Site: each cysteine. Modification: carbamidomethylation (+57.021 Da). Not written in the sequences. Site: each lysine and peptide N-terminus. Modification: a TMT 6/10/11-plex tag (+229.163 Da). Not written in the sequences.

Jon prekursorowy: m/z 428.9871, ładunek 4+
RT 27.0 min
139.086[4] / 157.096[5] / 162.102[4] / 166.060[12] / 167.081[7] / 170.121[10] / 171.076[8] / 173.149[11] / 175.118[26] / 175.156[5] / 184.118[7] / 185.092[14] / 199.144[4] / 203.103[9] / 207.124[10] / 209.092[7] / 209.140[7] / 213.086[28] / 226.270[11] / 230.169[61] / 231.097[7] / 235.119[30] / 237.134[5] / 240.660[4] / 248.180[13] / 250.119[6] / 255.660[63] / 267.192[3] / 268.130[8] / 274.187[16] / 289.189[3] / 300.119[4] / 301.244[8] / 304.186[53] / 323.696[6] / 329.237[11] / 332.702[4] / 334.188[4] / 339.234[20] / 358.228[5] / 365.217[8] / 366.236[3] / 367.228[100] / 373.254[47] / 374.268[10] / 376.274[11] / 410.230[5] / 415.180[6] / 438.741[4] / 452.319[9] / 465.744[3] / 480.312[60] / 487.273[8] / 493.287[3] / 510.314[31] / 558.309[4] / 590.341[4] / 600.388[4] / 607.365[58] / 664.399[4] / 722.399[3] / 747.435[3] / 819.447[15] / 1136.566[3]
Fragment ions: 367.228 (b_1) | 255.660 (y_4²⁺) | 230.169 (tag ion) | 480.312 (b_2) | 607.365 (y_5) | 304.186 (y_5²⁺) | 373.254 (y_3) | 510.314 (y_4) | 235.119 (int. PH) | 213.086 (int. PD) | 175.118 (y_1) | 339.234 (a_1) | 274.187 (y_2) | 819.447 (y_7) | 185.092 (int. PS) | 207.124 (int. PH-CO) | 452.319 (a_2) | 203.103 (int. TE-CO) | 487.273 (b_7-H2O²⁺) | 231.097 (int. TE) | 167.081 (int. PS-H2O) | 184.118 (b_1²⁺) | 209.140 (int. HV-CO) | 415.180 (int. PSTE) | 323.696 (b_4-H2O²⁺) | 237.134 (int. HV) | 157.096 (int. PS-CO) | 410.230 (y_7²⁺) | 664.399 (b_4) | 199.144 (int. VV) | 590.341 (y_5-NH3) | 332.702 (b_4²⁺) | 240.660 (b_2²⁺) | 334.188 (int. PHV) | 438.741 (b_6-H2O²⁺) | 289.189 (b_3²⁺) | 465.744 (y_8-H2O²⁺) | 493.287 (y_4-NH3) | 722.399 (y_6) | 747.435 (b_5-H2O) | 1136.566 (y_10)
First choice: HLPSTEPDPHVVR [0.99]
Calculated mass: 1711.9209 Da
Bond coverage: 11 of 12
Taxon: Homo sapiens
Precursor neutral mass: 1711.919 Da
Order not fixed by the main ion series: T5-E6

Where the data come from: Sample species: Homo sapiens. Recorded for this sample: strain: SaOS-2; material: osteosarcoma cells; tmt mix: MST4 overexpression and empty vector control, three replicates each. Digest: trypsin. The spectra come from Orbitrap Fusion, and fragmentation was by HCD.